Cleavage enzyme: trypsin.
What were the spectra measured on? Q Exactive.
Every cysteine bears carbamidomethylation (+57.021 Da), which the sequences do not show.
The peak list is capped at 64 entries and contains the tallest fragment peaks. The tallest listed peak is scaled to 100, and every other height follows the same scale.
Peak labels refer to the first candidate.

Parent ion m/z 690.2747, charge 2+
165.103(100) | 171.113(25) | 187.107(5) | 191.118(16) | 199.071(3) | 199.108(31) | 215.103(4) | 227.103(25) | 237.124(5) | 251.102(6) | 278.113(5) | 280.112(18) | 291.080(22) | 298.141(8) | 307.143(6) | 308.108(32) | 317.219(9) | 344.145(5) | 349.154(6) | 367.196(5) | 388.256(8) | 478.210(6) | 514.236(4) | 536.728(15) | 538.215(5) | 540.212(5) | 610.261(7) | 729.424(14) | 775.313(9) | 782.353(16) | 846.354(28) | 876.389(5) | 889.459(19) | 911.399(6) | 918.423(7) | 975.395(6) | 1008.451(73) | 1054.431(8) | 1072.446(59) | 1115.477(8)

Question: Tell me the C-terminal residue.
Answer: Lysine (K).

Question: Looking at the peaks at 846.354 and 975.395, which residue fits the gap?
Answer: The gap equals 129.041 and corresponds to glutamate (E), which has a residue mass of 129.043.

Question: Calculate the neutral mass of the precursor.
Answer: Subtract 1.00728 from the m/z and multiply the result by 2: 1378.535 Da.

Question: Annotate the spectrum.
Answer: a2+ at 280.11; int PEA at 298.14; b2+ at 308.11; y3+ at 367.20; y4+ at 514.24; y9++ at 536.73; y6+ at 775.31; y7-CH4SO+ at 782.35; y7+ at 846.35; y8-CH4SO+ at 911.40; y8+ at 975.40; y9-CH4SO+ at 1008.45; y9-H2O+ at 1054.43; y9+ at 1072.45

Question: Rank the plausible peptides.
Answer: FCPEATCM(ox)GYK (prob. 0.99)

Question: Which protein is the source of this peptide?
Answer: Uncharacterized protein (THAPSDRAFT_20931, B8BRJ3, Thalassiosira pseudonana), residues 180 to 190.